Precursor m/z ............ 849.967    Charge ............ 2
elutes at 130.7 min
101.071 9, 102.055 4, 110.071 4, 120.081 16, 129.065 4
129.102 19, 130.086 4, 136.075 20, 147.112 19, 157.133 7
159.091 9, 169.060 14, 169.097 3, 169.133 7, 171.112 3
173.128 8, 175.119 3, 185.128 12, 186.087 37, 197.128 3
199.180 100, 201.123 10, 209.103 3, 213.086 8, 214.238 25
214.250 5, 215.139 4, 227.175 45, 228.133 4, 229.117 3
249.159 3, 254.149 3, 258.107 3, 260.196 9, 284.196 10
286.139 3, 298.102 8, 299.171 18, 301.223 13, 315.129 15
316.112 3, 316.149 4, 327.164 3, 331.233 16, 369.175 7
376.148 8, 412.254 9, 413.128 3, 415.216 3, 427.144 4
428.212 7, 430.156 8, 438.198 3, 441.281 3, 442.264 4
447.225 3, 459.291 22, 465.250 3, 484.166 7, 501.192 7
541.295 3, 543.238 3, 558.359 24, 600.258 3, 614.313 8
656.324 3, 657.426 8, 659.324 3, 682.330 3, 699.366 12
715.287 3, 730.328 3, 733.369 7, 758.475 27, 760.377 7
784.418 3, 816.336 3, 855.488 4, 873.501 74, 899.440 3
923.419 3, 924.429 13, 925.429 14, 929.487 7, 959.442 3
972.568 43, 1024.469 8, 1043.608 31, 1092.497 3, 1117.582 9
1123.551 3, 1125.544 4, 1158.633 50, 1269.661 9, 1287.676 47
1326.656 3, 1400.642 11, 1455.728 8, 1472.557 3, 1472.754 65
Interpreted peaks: y_1 147.11, y_2 260.20, y_3 331.23, y_4 459.29, y_5 558.36, y_6 657.43, y_7 758.48, y_8 873.50, y_9 972.57, y_10 1043.61, y_11 1158.63, y_12 1287.68, y_14 1472.75, b_2 227.18, b_3 284.20, b_4 412.25, b_5 541.30, b_6 656.32, y_1-H2O 129.10, y_1-NH3 130.09, y_4-H2O 441.28, y_4-NH3 442.26, y_8-H2O 855.49, y_12-H2O 1269.66, y_13-H2O 2+ 699.37, y_14-NH3 1455.73, y_15-H2O 2+ 784.42, b_9-NH3 924.43, b_11-H2O 1123.55, a_2 199.18, internal AI-CO 157.13, internal IG 171.11, internal TV-CO 173.13, internal AI 185.13, internal GQ 186.09, internal TV 201.12, internal VQ 228.13, internal QE 258.11, internal DAV 286.14, internal EDA-H2O 298.10, internal IGQ 299.17, internal GQE 315.13, internal EDA 316.11, internal VDT 316.15, internal VDTV 415.22, internal IGQE 428.21, internal GQED 430.16, immonium Q 101.07, immonium E 102.06, b_9-NH3 isotope 925.43
Proposed sequence: IIGQEDAVDTVVQAIK
Est. probability: 0.45
Alternative assignments: IIGQDEAVDTVVQAIK (prob. 0.30)
The peaks leave doubt about the order of one residue pair.
Looks chimeric with: KELSSSTETEINLPFITADATGPK, 3+, precursor 850.44. Ions: b_7 733.37, y_8 760.38, b_10 1092.50, y_11 1117.58

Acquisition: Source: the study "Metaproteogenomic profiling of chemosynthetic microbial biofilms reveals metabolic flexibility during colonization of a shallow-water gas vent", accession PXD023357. Sample conditions: organism: microbial mat metagenome (Epsilon- and Gammaproteobacteria); material: filamentous microbial biofilm; setting: shallow-water marine gas vent, about 3 m depth; extract: total protein, Laemmli buffer and urea, in-gel trypsin digest; method: label-free nanoLC-MS/MS, C18, Q Exactive HF, data-dependent acquisition. The sample was digested using trypsin.